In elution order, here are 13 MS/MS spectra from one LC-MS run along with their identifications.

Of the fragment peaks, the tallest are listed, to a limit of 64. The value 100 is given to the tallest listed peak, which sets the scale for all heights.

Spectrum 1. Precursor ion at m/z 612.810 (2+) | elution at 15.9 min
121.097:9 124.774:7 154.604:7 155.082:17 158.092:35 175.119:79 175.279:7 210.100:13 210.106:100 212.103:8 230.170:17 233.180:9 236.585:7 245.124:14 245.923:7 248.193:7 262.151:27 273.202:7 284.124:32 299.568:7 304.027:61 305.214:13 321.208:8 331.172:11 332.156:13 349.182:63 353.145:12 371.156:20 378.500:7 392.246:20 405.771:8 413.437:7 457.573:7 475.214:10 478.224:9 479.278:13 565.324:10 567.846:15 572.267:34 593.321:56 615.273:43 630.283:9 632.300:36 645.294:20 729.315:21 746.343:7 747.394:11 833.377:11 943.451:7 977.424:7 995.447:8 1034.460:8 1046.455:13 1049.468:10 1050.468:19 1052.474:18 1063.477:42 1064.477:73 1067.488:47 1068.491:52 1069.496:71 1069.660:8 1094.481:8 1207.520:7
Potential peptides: {"[TMTpro]-SSNPGESSR": 0.99}
Intensity explained: 40%
Observed mass: 1223.605 Da
Annotation:
175.119	y_1
262.151	y_2
349.182	y_3
478.224	y_4
632.300	y_6
746.343	y_7
833.377	y_8
392.246	b_1
479.278	b_2
593.321	b_3
747.394	b_5
158.092	y_1-NH3
245.124	y_2-NH3
331.172	y_3-H2O
332.156	y_3-NH3
615.273	y_6-NH3
729.315	y_7-NH3
565.324	a_3
284.124	int. PGE
371.156	int. PGES
305.214	cleaved tag

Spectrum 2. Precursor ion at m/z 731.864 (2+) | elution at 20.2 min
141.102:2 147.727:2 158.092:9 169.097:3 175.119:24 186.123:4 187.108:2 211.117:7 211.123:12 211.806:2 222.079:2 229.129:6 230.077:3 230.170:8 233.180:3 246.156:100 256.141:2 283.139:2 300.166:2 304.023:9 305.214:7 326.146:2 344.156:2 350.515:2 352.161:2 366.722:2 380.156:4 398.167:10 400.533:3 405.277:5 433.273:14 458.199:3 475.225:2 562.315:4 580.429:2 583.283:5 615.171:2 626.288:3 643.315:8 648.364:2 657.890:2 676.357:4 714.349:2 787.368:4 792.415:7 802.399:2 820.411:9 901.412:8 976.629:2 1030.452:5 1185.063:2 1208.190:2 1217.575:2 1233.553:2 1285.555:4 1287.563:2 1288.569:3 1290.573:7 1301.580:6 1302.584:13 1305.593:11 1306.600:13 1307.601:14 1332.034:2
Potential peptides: {"[TMTpro]-QENGSPAGGDAR": 0.99}
Intensity explained: 60%
Observed mass: 1461.713 Da
Annotation:
175.119	y_1
246.156	y_2
475.225	y_5
643.315	y_7
787.368	y_9
901.412	y_10
1030.452	y_11
433.273	b_1
562.315	b_2
676.357	b_3
820.411	b_5
1217.575	b_10
158.092	y_1-NH3
229.129	y_2-NH3
344.156	y_3-NH3
458.199	y_5-NH3
626.288	y_7-NH3
802.399	b_5-H2O
405.277	a_1
648.364	a_3
792.415	a_5
141.102	int. PA-CO
169.097	int. PA
230.077	int. GGD
283.139	int. PAGG
398.167	int. PAGGD
305.214	cleaved tag

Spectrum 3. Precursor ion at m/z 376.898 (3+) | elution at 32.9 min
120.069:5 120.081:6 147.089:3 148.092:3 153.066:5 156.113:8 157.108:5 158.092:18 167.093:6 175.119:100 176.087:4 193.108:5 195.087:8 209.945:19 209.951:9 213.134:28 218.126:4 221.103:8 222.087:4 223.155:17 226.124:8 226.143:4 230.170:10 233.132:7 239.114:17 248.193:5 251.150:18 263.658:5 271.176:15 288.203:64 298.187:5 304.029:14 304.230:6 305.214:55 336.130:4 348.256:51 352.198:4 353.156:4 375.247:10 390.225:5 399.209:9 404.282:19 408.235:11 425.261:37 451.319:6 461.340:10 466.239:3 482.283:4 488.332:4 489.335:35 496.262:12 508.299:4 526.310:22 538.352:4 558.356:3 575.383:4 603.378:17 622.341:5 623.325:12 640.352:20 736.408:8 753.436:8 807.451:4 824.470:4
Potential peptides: {"[TMTpro]-ALNTHLR": 0.99}
Intensity explained: 72%
Source protein: D-lactate dehydrogenase (cytochrome) (Ldhd, Q7TPJ4)
Observed mass: 1127.672 Da
Annotation:
175.119	y_1
288.203	y_2
425.261	y_3
213.134	y_3 2+
526.310	y_4
263.658	y_4 2+
640.352	y_5
753.436	y_6
489.335	b_2
603.378	b_3
157.108	y_1-H2O
158.092	y_1-NH3
271.176	y_2-NH3
408.235	y_3-NH3
508.299	y_4-H2O
622.341	y_5-H2O
623.325	y_5-NH3
736.408	y_6-NH3
348.256	a_1
461.340	a_2
575.383	a_3
221.103	int. TH-H2O
223.155	int. HL-CO
239.114	int. TH
251.150	int. HL
352.198	int. THL
353.156	int. NTH
466.239	int. LNTH
305.214	cleaved tag

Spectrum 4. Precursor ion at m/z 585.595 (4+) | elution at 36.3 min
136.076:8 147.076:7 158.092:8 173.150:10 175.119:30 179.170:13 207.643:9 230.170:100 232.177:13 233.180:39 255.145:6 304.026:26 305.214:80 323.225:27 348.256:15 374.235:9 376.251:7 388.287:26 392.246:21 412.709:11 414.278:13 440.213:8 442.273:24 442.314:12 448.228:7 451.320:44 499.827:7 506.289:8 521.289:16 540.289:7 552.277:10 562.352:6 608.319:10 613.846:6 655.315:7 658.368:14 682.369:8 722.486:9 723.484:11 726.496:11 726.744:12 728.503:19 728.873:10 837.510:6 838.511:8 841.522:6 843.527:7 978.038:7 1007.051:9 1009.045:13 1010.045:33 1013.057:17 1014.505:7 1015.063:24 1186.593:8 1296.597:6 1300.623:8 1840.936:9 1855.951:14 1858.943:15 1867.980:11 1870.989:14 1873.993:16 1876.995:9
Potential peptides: {"[TMTpro]-SESGK[TMTpro]EDDK[TMTpro]K[TMTpro]": 0.90}
Intensity explained: 21%
Source protein: Translocation protein SEC62 (Sec62, Q7TP42)
Observed mass: 2338.351 Da
Annotation:
451.320	y_1
442.314	y_2 2+
499.827	y_3 2+
392.246	b_1
521.289	b_2
608.319	b_3
613.846	b_6 2+
728.873	b_8 2+
305.214	cleaved tag

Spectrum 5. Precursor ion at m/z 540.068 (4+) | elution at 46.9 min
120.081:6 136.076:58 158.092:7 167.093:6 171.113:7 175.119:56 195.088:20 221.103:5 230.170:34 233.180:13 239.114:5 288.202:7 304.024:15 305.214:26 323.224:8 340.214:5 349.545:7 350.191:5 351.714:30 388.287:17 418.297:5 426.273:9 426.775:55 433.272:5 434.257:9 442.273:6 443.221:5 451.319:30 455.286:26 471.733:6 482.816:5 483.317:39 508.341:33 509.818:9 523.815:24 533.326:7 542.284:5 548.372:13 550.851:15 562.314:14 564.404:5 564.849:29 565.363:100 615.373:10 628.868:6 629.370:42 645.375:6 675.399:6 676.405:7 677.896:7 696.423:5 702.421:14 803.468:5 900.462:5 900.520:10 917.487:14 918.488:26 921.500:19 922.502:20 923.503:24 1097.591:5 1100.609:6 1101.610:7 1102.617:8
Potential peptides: {"[TMTpro]-K[TMTpro]DLYEPTHGGK[TMTpro]": 0.99}
Intensity explained: 49%
Observed mass: 2156.243 Da
Annotation:
451.319	y_1
508.341	y_2
565.363	y_3
702.421	y_4
351.714	y_4 2+
803.468	y_5
900.520	y_6
426.775	b_2 2+
483.317	b_3 2+
564.849	b_4 2+
629.370	b_5 2+
677.896	b_6 2+
167.093	int. HG-CO
195.088	int. HG
221.103	int. TH-H2O
239.114	int. TH
136.076	imm Y
305.214	cleaved tag

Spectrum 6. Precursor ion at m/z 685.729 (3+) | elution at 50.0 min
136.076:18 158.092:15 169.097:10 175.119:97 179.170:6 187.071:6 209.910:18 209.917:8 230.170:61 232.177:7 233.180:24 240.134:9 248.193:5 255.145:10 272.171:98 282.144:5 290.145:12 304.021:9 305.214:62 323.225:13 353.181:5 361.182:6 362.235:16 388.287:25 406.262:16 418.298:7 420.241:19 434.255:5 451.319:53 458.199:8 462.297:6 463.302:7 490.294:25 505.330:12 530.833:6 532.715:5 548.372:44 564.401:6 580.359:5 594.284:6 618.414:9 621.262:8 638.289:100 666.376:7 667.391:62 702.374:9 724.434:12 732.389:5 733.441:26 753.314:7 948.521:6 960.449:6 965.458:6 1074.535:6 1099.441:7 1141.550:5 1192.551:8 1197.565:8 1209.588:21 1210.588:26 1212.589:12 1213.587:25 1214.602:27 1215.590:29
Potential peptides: {"[TMTpro]-K[TMTpro]TSYQDC[Carbamidomethyl]IK[TMTpro]": 0.90}
Intensity explained: 14%
Observed mass: 2054.165 Da
Annotation:
451.319	y_1
564.401	y_2
724.434	y_3
463.302	b_3 2+
666.376	b_6 2+
136.076	imm Y
305.214	cleaved tag
Another precursor seems to contribute: [TMTpro]-TVIDYNGER/2 at m/z 685.86, with y_1 175.119, y_3 361.182, b_2 505.330, b_3 618.414, y_5 638.289, b_4 733.441, y_6 753.314

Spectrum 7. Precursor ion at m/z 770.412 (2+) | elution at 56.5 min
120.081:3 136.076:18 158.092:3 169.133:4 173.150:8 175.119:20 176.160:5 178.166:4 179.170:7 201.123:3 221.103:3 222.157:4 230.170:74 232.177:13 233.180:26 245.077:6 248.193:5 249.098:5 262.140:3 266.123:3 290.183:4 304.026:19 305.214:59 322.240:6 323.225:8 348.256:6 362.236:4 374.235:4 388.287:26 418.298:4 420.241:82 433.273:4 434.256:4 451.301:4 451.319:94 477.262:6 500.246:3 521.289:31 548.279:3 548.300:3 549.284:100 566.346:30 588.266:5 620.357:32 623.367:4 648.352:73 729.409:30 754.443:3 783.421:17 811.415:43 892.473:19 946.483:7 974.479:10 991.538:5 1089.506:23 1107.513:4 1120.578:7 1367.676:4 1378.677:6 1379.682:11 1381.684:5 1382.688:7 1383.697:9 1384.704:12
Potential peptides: {"[TMTpro]-DEVYYDK[TMTpro]": 0.99}
Intensity explained: 64%
Observed mass: 1538.809 Da
Annotation:
451.319	y_1
566.346	y_2
729.409	y_3
892.473	y_4
991.538	y_5
1120.578	y_6
420.241	b_1
549.284	b_2
648.352	b_3
811.415	b_4
974.479	b_5
1089.506	b_6
521.289	a_2
620.357	a_3
783.421	a_4
946.483	a_5
136.076	imm Y
305.214	cleaved tag

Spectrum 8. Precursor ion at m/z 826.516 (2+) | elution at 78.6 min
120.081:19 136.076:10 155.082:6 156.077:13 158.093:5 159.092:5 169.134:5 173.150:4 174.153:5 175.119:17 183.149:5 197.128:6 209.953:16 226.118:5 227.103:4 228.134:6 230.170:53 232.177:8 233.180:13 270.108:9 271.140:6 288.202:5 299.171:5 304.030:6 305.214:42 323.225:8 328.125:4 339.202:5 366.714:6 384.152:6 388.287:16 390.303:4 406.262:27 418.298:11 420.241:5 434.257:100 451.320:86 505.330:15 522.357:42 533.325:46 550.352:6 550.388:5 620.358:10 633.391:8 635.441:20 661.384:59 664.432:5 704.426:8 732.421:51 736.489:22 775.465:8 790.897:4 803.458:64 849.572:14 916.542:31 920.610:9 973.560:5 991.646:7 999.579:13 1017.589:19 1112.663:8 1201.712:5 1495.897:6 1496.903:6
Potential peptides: {"[TMTpro]-EVQAALTLAK[TMTpro]": 0.99}
Intensity explained: 68%
Source protein: 3-hydroxyacyl-CoA dehydrogenase type-2 (Hsd17b10, O70351)
Observed mass: 1651.017 Da
Annotation:
451.320	y_1
522.357	y_2
635.441	y_3
736.489	y_4
849.572	y_5
920.610	y_6
991.646	y_7
434.257	b_1
533.325	b_2
661.384	b_3
732.421	b_4
803.458	b_5
916.542	b_6
1017.589	b_7
1201.712	b_9
999.579	b_7-H2O
1112.663	b_8-H2O
406.262	a_1
505.330	a_2
633.391	a_3
704.426	a_4
775.465	a_5
228.134	int. VQ
271.140	int. QAA
299.171	int. VQA
305.214	cleaved tag

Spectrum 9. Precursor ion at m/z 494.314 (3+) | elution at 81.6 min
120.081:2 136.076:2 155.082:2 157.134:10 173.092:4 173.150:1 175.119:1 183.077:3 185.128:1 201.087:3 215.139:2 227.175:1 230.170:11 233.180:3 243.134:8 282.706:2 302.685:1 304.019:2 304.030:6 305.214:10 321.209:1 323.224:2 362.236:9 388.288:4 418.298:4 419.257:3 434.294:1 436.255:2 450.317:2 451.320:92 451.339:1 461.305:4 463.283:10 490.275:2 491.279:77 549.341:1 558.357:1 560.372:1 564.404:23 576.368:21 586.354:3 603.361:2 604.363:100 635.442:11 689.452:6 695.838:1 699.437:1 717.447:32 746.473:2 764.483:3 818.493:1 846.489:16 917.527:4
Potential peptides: {"[TMTpro]-GELLEAIK[TMTpro]": 0.99}
Intensity explained: 88%
Source protein: Superoxide dismutase [Mn], mitochondrial (Sod2, P07895)
Observed mass: 1479.920 Da
Annotation:
451.320	y_1
564.404	y_2
282.706	y_2 2+
635.442	y_3
764.483	y_4
362.236	b_1
491.279	b_2
604.363	b_3
717.447	b_4
846.489	b_5
917.527	b_6
434.294	y_1-NH3
746.473	y_4-H2O
586.354	b_3-H2O
699.437	b_4-H2O
463.283	a_2
576.368	a_3
689.452	a_4
818.493	a_5
157.134	int. AI-CO
173.092	int. EA-CO
183.077	int. EA-H2O
185.128	int. AI
201.087	int. EA
215.139	int. EL-CO
227.175	int. LL
243.134	int. EL
305.214	cleaved tag

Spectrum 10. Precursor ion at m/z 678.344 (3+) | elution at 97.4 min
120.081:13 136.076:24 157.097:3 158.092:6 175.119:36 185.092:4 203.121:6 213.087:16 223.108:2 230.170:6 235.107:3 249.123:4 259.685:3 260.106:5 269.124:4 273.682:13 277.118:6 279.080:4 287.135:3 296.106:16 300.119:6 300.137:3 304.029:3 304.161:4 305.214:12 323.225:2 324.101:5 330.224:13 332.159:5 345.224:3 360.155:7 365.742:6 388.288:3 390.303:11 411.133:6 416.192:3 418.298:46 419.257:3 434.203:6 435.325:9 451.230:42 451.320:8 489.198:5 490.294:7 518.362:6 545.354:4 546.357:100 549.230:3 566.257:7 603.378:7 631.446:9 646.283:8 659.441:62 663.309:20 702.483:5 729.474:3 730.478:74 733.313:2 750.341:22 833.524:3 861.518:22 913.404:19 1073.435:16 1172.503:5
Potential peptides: {"[TMTpro]-LQLAMVC[Carbamidomethyl]YSPDFER": 0.99}
Intensity explained: 85%
Observed mass: 2032.010 Da
Annotation:
175.119	y_1
304.161	y_2
451.230	y_3
566.257	y_4
663.309	y_5
332.159	y_5 2+
750.341	y_6
913.404	y_7
1073.435	y_8
1172.503	y_9
418.298	b_1
546.357	b_2
659.441	b_3
730.478	b_4
861.518	b_5
158.092	y_1-NH3
287.135	y_2-NH3
434.203	y_3-NH3
549.230	y_4-NH3
646.283	y_5-NH3
733.313	y_6-NH3
390.303	a_1
518.362	a_2
631.446	a_3
702.483	a_4
833.524	a_5
157.097	int. SP-CO
185.092	int. SP
213.087	int. PD
249.123	int. FE-CO
260.106	int. VC[Carbamidomethyl]
277.118	int. FE
296.106	int. C[Carbamidomethyl]Y-CO
300.119	int. SPD
324.101	int. C[Carbamidomethyl]Y
360.155	int. PDF
411.133	int. C[Carbamidomethyl]YS
489.198	int. PDFE
120.081	imm F
136.076	imm Y
305.214	cleaved tag

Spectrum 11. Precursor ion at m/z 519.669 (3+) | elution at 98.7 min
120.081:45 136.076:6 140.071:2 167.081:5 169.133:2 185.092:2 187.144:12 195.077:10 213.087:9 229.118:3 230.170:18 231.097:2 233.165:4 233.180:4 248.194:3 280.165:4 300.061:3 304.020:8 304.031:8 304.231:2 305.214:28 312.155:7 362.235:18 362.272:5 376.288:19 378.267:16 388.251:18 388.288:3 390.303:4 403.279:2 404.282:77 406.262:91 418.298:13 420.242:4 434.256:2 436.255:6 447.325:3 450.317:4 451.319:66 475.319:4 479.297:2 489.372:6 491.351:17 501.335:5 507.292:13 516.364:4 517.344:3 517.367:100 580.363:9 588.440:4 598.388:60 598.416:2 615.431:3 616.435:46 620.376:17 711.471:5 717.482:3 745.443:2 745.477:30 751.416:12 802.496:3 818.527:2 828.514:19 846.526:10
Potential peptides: {"[TMTpro]-VIVETLFK[TMTpro]": 0.99}
Intensity explained: 58%
Observed mass: 1555.985 Da
Annotation:
451.319	y_1
598.388	y_2
711.471	y_3
404.282	b_1
517.367	b_2
616.435	b_3
745.477	b_4
846.526	b_5
828.514	b_5-H2O
376.288	a_1
489.372	a_2
588.440	a_3
717.482	a_4
818.527	a_5
213.087	int. ET-H2O
229.118	int. VE
231.097	int. ET
120.081	imm F
305.214	cleaved tag

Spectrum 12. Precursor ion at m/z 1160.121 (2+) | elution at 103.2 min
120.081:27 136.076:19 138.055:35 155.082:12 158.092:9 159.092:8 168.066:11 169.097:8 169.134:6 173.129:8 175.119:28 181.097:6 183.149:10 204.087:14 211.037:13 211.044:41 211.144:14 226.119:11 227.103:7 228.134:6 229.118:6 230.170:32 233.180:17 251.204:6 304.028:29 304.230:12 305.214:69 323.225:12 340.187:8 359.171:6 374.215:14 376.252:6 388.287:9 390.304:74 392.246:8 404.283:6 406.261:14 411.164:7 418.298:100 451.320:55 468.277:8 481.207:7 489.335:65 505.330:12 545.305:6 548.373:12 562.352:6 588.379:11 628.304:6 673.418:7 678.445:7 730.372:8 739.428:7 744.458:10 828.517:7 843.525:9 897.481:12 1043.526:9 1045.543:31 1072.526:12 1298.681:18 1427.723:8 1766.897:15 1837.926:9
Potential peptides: {"[TMTpro]-IAPLEEGM[Oxidation]LPFNLAEAQR": 0.90}
Intensity explained: 44%
Source protein: Electrogenic aspartate/glutamate antiporter SLC25A13, mitochondrial (Slc25a13, F1LZW6)
Observed mass: 2318.227 Da
Annotation:
175.119	y_1
374.215	y_3
1045.543	y_9
418.298	b_1
489.335	b_2
828.517	b_5
158.092	y_1-NH3
1298.681	y_12-CH4SO
1427.723	y_13-CH4SO
1766.897	y_16-CH4SO
390.304	a_1
340.187	int. PLE
359.171	int. PFN
120.081	imm F
305.214	cleaved tag

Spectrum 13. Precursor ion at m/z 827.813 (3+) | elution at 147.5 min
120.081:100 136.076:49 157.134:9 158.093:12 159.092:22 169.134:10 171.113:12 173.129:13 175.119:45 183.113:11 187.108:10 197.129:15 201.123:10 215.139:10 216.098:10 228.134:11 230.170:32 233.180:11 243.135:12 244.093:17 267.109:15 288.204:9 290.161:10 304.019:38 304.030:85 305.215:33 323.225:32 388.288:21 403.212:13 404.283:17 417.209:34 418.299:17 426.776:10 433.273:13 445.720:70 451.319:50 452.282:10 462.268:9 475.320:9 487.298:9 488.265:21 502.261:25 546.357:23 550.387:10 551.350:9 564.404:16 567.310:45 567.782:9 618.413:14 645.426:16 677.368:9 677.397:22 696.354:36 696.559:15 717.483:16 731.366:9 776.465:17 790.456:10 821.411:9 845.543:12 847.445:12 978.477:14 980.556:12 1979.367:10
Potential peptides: {"[TMTpro]-QLMVFGVVTAIDLLNFVAAR": 0.90}
Intensity explained: 23%
Source protein: Cystathionine beta-synthase (Cbs, P32232)
Observed mass: 2480.417 Da
Annotation:
175.119	y_1
677.368	y_6
790.456	y_7
433.273	b_1
546.357	b_2
677.397	b_3
776.465	b_4
980.556	b_6
158.093	y_1-NH3
120.081	imm F
305.215	cleaved tag

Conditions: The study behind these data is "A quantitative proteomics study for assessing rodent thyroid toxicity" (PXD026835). Sample organism: Rattus norvegicus. Recorded for this sample: strain: Wistar (RjHan:WI), male; material: liver; fraction: 2. The enzyme used for digestion was trypsin. Fragmentation was carried out by HCD, with Q Exactive HF as the instrument.